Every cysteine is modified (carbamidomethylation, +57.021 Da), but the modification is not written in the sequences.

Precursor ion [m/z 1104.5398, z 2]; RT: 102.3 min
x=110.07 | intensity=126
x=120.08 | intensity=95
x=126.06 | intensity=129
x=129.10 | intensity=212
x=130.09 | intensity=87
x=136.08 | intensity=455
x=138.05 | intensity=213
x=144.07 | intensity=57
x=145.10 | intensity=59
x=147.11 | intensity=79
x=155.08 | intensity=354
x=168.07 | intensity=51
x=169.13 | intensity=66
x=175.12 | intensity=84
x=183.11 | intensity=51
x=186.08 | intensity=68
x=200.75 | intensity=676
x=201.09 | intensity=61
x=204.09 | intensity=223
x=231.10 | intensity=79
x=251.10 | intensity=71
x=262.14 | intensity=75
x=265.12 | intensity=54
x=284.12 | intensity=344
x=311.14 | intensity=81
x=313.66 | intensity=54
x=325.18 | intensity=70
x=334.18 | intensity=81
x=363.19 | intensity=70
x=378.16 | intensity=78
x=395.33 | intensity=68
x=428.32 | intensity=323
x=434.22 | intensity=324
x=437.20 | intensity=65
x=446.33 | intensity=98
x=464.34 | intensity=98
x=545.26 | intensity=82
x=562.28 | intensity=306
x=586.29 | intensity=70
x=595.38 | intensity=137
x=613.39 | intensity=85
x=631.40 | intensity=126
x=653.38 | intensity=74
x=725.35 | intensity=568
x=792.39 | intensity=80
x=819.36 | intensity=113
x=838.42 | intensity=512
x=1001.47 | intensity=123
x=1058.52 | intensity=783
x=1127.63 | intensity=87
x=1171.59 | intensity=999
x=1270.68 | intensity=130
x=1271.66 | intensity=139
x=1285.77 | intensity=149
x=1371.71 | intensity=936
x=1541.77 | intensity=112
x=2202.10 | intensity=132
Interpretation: ATEYSDGLTVLGYLYQATDK
Confidence: secure, 99%
Calculated mass: 2207.0634 Da; Matched intensity: 63%; Bonds covered: 12 of 19; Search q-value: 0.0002; Protein match: carbonic anhydrase (727237, A0A7M7G9Z1); Taxon: Apis mellifera; Measured neutral mass: 2207.065 Da; Order not shown by the fragments: A1-L8
Annotation: 147.11: y1 | 262.14: y2 | 363.19: y3 | 434.22: y4 | 562.28: y5 | 725.35: y6 | 838.42: y7 | 1001.47: y8 | 1058.52: y9 | 1171.59: y10 | 1270.68: y11 | 1371.71: y12 | 129.10: y1-H2O | 130.09: y1-NH3 | 545.26: y5-NH3 | 155.08: b2-H2O | 284.12: b3-H2O | 819.36: b8-H2O | 145.10: a2 | 231.10: int(TE) | 251.10: int(YS) | 334.18: int(LGY) | 136.08: imm(Y)

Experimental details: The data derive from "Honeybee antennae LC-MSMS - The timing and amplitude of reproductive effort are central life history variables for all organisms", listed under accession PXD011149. The analysed material came from Apis mellifera. The digesting enzyme was trypsin. Measurements were performed with Q Exactive as the instrument.